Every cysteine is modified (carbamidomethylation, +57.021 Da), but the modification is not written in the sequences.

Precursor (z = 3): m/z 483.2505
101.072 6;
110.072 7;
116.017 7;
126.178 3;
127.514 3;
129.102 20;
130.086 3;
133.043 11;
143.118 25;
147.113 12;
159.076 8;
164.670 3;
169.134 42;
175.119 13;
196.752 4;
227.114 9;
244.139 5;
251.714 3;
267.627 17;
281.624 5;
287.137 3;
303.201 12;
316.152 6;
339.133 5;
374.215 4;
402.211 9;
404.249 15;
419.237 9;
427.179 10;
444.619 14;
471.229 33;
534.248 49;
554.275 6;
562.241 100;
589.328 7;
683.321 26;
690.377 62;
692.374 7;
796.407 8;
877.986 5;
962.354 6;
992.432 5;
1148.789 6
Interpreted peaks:
562.24,b5
690.38,y7
534.25,a5
129.10,y1-H2O
404.25,y4
303.20,y3
147.11,y1
133.04,C(cam) immonium
227.11,b2-NH3
402.21,b4
589.33,y6
101.07,Q immonium
244.14,b2
281.62,b5^2
374.22,a4
130.09,y1-NH3
287.14,int(TGQ)
Leading candidate: SRGTCPVTGQTGVK - secure, 99%
Modified residues: only the fixed ones
Elemental formula: C58H102N20O21S
Intensity explained: 54%
Bonds covered: 8 of 13
Protein match: Uncharacterized protein (FUT82_15570, A0A0B7H029)
Protein positions: 17-30
Order not shown by the fragments: S1-R2, G3-T4, P6-V7, G9-Q10, G12-V13

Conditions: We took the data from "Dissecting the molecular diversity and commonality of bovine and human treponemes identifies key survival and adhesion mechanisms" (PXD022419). Sample conditions: material: cell pellet. Cleavage enzyme: trypsin. The mass spectrometer used for acquisition was Q Exactive.